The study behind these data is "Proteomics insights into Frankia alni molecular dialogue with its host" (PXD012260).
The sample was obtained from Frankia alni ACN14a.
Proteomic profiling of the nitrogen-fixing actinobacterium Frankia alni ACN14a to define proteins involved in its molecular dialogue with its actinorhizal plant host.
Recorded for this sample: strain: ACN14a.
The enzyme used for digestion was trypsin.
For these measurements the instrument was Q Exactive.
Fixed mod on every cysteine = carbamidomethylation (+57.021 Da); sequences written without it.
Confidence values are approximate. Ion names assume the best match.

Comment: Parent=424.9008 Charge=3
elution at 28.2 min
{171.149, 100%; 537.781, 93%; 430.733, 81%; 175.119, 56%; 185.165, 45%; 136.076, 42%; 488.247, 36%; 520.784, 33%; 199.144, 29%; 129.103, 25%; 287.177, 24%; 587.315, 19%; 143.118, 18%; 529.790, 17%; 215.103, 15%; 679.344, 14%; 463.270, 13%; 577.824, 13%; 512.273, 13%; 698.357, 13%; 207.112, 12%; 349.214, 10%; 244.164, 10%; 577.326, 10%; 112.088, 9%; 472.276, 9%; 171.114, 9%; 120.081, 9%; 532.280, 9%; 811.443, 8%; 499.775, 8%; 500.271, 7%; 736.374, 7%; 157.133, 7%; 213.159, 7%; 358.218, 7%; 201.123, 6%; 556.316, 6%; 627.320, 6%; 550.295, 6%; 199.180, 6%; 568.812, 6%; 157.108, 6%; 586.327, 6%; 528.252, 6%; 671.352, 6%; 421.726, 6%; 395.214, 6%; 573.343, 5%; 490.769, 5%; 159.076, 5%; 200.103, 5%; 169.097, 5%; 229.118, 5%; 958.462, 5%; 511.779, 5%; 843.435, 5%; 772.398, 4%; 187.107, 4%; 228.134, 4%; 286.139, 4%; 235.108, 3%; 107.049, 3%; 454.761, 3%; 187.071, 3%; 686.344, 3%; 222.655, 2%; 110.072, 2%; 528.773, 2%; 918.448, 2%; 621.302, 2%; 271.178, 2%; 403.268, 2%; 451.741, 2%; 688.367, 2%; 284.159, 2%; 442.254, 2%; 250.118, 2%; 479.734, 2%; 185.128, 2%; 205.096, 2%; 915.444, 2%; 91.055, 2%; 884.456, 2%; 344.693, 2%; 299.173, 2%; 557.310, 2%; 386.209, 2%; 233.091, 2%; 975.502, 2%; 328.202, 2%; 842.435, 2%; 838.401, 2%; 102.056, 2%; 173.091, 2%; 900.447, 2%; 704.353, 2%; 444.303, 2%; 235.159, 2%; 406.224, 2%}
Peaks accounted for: y1 +R = 175.119, y3 +LR = 444.303, y3^2 = 222.655, y4 +E = 573.343, y4^2 = 287.177, y5 +D = 688.367, y5^2 = 344.693, y6^2 +T = 395.214, y7^2 +A = 430.733, y8^2 +D = 488.247, y9^2 +V = 537.781, y10^2 +V = 587.315, b2 +VV = 199.144, y1-H2O = 157.108, y4-NH3 = 556.316, y5-NH3 = 671.352, y6-NH3 = 772.398, y6-H2O^2 = 386.209, y7-NH3 = 843.435, y7-H2O^2 = 421.726, y8-NH3 = 958.462, y8-NH3^2 = 479.734, y9-H2O^2 = 528.773, a2 = 171.149, internal DA-CO = 159.076, internal AT = 173.091, internal DA = 187.071, internal VD-CO = 187.107, internal VD = 215.103, internal VDA = 286.139, imm. E = 102.056, imm. R-NH3 = 112.088
Ranking:
1) VVVDATDELRR: very high, 99%
Molecular formula: C53H93N17O19
Mass error: -2.2 ppm
Intensity explained: 52%
Bond coverage: 9 of 10
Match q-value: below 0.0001
From protein: Aminopeptidase N (FRAAL1606, Q0RQB5)
Probable co-eluting peptide: YAGAVLAVTHDR, 3+, precursor 424.89. Ions: b2 = 235.108, y4 = 528.252, y5 = 627.320, y6 = 698.357, y7 = 811.443